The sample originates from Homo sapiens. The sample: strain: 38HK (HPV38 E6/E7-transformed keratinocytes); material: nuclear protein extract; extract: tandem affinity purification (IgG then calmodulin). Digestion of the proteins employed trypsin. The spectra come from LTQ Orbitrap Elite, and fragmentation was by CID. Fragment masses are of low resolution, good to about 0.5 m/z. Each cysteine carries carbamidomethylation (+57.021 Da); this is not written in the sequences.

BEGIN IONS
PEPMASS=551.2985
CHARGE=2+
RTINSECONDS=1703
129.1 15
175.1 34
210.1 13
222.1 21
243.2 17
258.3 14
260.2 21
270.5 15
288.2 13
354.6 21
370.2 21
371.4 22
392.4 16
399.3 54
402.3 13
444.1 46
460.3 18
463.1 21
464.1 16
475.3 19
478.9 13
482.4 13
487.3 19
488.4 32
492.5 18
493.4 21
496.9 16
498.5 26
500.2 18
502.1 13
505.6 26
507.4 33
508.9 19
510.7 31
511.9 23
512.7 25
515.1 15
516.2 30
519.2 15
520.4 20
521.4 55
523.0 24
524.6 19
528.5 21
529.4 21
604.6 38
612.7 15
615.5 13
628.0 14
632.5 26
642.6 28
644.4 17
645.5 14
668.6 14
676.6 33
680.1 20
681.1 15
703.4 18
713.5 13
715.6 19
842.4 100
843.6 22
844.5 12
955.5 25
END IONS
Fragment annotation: y2 +LK at 260.2, y4 +QK at 516.2, y6 +QA at 715.6, b2 +EQ at 258.3, b4 +EQ at 515.1, b7 +AQK at 842.4, y1-18 at 129.1, b3-17 or y3-18 at 370.2, b8 or y8-17 at 955.5, b7 iso1 at 843.6
First choice: EQEQAQKLK 75%; else none of these 25%
Measured neutral mass: 1100.582 Da